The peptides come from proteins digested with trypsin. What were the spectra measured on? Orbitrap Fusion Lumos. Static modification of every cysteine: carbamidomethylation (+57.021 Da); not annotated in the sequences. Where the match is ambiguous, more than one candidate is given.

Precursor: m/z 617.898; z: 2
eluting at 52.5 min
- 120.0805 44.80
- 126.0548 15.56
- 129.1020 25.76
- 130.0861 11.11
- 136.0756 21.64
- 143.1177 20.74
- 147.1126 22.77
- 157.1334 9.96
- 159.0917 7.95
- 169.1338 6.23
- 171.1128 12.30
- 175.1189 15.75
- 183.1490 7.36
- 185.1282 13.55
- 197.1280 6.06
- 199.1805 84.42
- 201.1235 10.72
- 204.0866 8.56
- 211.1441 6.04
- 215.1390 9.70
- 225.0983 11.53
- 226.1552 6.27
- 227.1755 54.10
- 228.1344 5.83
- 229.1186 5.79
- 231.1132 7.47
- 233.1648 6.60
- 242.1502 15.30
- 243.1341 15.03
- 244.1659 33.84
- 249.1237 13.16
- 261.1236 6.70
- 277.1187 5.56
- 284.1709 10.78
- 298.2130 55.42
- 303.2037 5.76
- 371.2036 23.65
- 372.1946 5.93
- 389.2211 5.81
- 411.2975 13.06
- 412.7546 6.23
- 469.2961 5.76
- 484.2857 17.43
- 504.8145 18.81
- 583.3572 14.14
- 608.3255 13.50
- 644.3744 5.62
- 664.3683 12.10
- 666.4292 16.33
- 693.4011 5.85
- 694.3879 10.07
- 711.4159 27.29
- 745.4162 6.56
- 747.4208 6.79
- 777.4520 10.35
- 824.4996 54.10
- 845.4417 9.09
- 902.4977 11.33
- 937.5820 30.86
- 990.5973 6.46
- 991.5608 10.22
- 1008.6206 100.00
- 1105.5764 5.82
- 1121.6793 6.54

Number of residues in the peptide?
A total of 11 residues.

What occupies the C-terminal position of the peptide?
K = lysine.

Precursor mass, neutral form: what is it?
The neutral mass is 1233.781 Da, from (m/z − 1.00728) × 2.

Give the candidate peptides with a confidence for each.
1) LIALLQVLSHK [0.99]

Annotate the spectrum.
129.10 [y1-H2O], 130.09 [y1-NH3], 147.11 [y1], 157.13 [internal IA-CO], 185.13 [internal IA], 199.18 [a2], 201.12 [internal LS], 225.10 [internal SH], 227.18 [b2], 228.13 [internal QV], 242.15 [internal LQ], 284.17 [y2], 298.21 [b3], 371.20 [y3], 411.30 [b4], 412.75 [y7 2+], 469.30 [y8 2+], 484.29 [y4], 504.81 [y9 2+], 583.36 [y5], 693.40 [y6-H2O], 694.39 [y6-NH3], 711.42 [y6], 824.50 [y7], 937.58 [y8], 1008.62 [y9]

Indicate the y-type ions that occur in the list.
y1, y2, y3, y4, y5, y6, y7, y8 and y9.

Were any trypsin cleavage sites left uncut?
Count: 0.

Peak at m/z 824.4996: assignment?
The peak at m/z 824.4996 is the ion y7, which here means the last 7 residues (LQVLSHK), charge 1+.

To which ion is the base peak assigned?
That's y9 at m/z 1008.6206, in other words the last 9 residues (ALLQVLSHK), charge 1+.